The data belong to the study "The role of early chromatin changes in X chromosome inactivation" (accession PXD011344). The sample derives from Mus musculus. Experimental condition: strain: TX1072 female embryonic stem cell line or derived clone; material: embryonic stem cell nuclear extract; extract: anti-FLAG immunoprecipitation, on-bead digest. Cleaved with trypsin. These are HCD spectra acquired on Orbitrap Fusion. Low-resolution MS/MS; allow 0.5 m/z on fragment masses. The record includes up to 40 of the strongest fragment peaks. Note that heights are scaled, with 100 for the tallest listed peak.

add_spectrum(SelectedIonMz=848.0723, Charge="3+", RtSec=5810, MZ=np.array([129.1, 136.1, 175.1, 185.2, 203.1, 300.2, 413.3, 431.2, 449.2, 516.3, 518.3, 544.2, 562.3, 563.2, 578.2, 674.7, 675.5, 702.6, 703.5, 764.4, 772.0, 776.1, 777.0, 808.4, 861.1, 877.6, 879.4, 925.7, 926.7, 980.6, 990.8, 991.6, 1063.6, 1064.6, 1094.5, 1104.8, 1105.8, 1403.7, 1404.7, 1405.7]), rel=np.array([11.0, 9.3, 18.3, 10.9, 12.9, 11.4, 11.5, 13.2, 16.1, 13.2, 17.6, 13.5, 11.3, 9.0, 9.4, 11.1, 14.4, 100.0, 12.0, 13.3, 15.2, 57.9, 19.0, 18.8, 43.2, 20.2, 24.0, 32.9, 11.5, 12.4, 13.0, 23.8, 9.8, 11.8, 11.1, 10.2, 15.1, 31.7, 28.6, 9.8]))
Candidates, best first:
* TTMDLMEGLFPGDASVLMDSGAKR - very high
Mods: none | Bond coverage: 13 of 23 | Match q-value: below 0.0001 | Protein match: Protein Shroom3 (Shroom3, Q9QXN0) | Species: Mus musculus | Order taken from the database: M3-D4, P11-A14, S15-V16, M18-D19, S20-K23
Assigned peaks: y1+ 175.1 | b2-H2O+ 185.2 | b2+ 203.1 | y4-H2O+ 413.3 | y4+ or b4-H2O+ 431.2 | b4+ 449.2 | y5+ 518.3 | b5-H2O+ 544.2 | b5+ 562.3 | y14++ 702.6 | y7+ 764.4 | y15++ 776.1 | y17++ 861.1 | y8+ 877.6 | b8+ 879.4 | y18++ 925.7 | y19++ 990.8 | y10+ 1063.6 | y14+ 1403.7 | y14+ isotope 1404.7